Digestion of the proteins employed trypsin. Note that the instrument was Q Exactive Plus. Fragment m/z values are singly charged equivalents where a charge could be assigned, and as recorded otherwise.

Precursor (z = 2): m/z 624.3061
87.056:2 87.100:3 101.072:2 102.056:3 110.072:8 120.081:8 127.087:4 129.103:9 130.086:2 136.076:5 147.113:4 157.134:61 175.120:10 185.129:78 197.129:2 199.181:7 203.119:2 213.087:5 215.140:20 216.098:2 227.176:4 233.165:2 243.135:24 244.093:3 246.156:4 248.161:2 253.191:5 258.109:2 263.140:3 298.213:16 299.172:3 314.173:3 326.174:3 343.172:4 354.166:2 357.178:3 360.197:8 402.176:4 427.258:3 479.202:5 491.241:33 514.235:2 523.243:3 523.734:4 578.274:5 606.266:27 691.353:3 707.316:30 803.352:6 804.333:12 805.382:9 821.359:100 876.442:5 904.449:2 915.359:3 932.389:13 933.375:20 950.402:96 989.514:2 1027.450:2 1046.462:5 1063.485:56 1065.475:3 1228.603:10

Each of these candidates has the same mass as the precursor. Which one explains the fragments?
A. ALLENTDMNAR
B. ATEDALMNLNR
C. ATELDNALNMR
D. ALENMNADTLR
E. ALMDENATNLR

Choice A, ALLENTDMNAR. Per candidate, the matched b and y ions number 13 for A, 1 for B, 1 for C, 4 for D and 3 for E.

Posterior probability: 99%
Ions assigned:
m/z 175.120: y_1
m/z 246.156: y_2
m/z 360.197: y_3
m/z 491.241: y_4
m/z 606.266: y_5
m/z 707.316: y_6
m/z 354.166: y_6^2+
m/z 821.359: y_7
m/z 950.402: y_8
m/z 1063.485: y_9
m/z 185.129: b_2
m/z 298.213: b_3
m/z 427.258: b_4
m/z 343.172: y_3-NH3
m/z 803.352: y_7-H2O
m/z 804.333: y_7-NH3
m/z 402.176: y_7-H2O^2+
m/z 932.389: y_8-H2O
m/z 933.375: y_8-NH3
m/z 1046.462: y_9-NH3
m/z 523.243: y_9-H2O^2+
m/z 523.734: y_9-NH3^2+
m/z 157.134: a_2
m/z 199.181: LL-CO internal
m/z 215.140: LE-CO internal
m/z 216.098: NT internal
m/z 227.176: LL internal
m/z 243.135: LE internal
m/z 244.093: EN internal
m/z 357.178: LEN internal
m/z 87.056: immonium N
m/z 102.056: immonium E